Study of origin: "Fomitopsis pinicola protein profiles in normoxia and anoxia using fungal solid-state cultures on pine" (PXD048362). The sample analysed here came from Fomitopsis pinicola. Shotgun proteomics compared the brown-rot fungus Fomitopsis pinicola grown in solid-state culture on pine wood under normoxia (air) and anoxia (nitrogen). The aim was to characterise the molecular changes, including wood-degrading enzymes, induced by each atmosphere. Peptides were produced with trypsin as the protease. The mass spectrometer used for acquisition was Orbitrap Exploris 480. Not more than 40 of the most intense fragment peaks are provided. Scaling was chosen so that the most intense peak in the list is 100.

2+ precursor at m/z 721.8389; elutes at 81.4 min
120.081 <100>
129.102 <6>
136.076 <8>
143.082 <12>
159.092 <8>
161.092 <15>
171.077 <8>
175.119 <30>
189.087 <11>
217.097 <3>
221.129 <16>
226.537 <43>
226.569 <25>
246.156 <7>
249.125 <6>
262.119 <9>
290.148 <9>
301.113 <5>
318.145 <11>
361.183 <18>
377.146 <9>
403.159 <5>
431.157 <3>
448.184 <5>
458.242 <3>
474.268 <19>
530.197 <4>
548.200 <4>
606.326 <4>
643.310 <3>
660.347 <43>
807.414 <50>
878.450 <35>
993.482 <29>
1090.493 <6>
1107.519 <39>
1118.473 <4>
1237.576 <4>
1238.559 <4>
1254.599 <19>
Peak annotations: 175.119 (y1+), 290.148 (y2+), 361.183 (y3+), 474.268 (y4+), 660.347 (y5+), 807.414 (y6+), 878.450 (y7+), 993.482 (y8+), 1107.519 (y9+), 1254.599 (y10+), 189.087 (b2+), 1090.493 (y9-NH3+), 1237.576 (y10-NH3+), 171.077 (b2-H2O+), 318.145 (b3-H2O+), 548.200 (b5-NH3+), 161.092 (a2+), 221.129 (TF-CO internal), 249.125 (TF internal), 262.119 (FN internal), 301.113 (NDA internal), 377.146 (FND internal), 448.184 (FNDA internal), 120.081 (imm. F), 159.092 (imm. W)
Call: STFNDAFWLADR (confidence 0.99)
Chemical formula: C66H91N17O20 | Calculated mass: 1441.6626 Da | Cleavages seen: 10 of 11 | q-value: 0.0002 | Source protein: Alpha-L-rhamnosidase six-hairpin glycosidase domain-containing protein (FOMPIDRAFT_145400, S8DQD7) | Protein positions: 420-431 | Observed mass: 1441.663 Da